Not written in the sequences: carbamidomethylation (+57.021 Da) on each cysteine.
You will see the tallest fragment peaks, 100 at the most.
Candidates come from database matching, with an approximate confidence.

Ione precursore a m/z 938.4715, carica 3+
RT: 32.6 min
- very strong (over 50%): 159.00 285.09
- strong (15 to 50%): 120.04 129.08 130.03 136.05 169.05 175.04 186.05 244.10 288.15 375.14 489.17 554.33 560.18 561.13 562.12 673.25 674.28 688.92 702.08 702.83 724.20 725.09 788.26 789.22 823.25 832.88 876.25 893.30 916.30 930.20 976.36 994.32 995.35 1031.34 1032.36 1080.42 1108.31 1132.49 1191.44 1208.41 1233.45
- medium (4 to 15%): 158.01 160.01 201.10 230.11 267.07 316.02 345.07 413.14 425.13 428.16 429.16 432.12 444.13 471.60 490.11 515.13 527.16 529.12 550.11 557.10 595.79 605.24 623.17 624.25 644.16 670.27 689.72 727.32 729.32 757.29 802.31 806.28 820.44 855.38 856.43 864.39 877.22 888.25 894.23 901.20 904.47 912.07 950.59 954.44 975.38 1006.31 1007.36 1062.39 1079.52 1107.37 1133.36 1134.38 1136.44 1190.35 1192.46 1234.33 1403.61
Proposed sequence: RYQLYVGNLTWWTTDQDIANSLR (confidence 99%)
Error: -0.2 ppm; Intensity explained: 39%; Bond coverage: 16 of 22; From protein: Cleavage and polyadenylation specificity factor subunit 6 (Cpsf6, Q9VSH4); Location: 92-114; Measured neutral mass: 2812.393 Da; Residues whose order the peaks leave open: R1-Y5, G7-N8
Annotated peaks: y(1) = 175.04, y(2) = 288.15, y(3) = 375.14, y(4) = 489.17, y(5) = 560.18, y(6) = 673.25, y(7) = 788.26, y(8) = 916.30, y(9) = 1031.34, y(10) = 1132.49, y(11) = 1233.45, b(5) = 724.20, b(6) = 823.25, b(8) = 994.32, b(9) = 1107.37, b(9)++ = 554.33, b(10) = 1208.41, b(6)-NH3 = 806.28, b(8)-H2O = 976.36, b(10)-NH3 = 1191.44, b(11)-H2O++ = 688.92, imm(Y) = 136.05, imm(W) = 159.00, y(9) 13C = 1032.36, y(10) 13C = 1133.36, b(10)-NH3 13C = 1192.46, y(11) 13C = 1234.33

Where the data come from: Species listed for the study: Drosophila melanogaster and Homo sapiens. The sample: strain: S2. Digested with trypsin. Tandem mass spectra were obtained on Orbitrap Fusion. Fragment tolerance: 0.5 m/z.